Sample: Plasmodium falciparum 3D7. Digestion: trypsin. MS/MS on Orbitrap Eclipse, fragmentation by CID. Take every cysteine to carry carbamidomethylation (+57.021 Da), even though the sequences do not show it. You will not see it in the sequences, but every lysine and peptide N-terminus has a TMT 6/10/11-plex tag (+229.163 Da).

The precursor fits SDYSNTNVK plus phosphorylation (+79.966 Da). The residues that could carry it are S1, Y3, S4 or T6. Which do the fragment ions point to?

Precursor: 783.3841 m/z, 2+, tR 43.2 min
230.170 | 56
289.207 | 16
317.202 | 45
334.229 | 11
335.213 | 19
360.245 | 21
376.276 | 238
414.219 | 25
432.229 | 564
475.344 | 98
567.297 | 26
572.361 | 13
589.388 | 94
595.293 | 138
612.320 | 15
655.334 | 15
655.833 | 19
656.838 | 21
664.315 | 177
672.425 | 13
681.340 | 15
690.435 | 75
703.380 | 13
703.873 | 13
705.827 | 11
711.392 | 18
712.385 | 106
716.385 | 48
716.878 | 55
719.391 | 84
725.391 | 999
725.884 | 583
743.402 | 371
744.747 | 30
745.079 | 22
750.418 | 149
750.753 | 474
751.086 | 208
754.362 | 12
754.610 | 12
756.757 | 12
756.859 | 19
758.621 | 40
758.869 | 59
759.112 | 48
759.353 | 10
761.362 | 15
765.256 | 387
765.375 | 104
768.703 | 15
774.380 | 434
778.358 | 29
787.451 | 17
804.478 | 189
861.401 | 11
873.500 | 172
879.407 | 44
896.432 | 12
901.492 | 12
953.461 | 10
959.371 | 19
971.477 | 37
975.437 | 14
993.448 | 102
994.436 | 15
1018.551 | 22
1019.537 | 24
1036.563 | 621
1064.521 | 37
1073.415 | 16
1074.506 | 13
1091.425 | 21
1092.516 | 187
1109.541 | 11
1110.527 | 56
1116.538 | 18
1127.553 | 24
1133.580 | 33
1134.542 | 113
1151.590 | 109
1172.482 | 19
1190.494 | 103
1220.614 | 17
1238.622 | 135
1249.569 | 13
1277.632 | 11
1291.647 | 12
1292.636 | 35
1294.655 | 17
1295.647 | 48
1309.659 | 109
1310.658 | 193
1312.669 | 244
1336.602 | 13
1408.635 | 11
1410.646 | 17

The peptide is SDYS(+79.97)NTNVK; the site is S4. The fragment evidence, b3 at 595.293 and y6 at 971.477, agrees with S4 but not with Y3. The site that agrees with y4 at 690.435 and y5 at 804.478 is S4 and not T6. b2 at 432.229, b3 at 595.293 and y7 at 1134.542 can be matched with the modification on S4, but not with it on S1.

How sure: 0.99
Peak assignments: y1 = 376.276; y2 = 475.344; y3 = 589.388; y4 = 690.435; y5 = 804.478; y6 = 971.477; y7 = 1134.542; y8 = 1249.569; b1 = 317.202; b2 = 432.229; b3 = 595.293; b7 = 1091.425; b8 = 1190.494; y3-NH3 = 572.361; y4-H2O = 672.425; y5-NH3 = 787.451; y6-H3PO4 = 873.500; y6-H2O = 953.461; y7-H3PO4 = 1036.563; y7-H2O = 1116.538; y8-H3PO4 = 1151.590; b2-H2O = 414.219; b4-H3PO4 = 664.315; b5-H3PO4 = 778.358; b6-H3PO4 = 879.407; b6-H2O = 959.371; b7-H3PO4 = 993.448; b7-H2O = 1073.415; b8-H3PO4 = 1092.516; b8-H2O = 1172.482; a1 = 289.207; a3 = 567.297; parent-H2O²⁺ = 774.380; intact tag = 230.170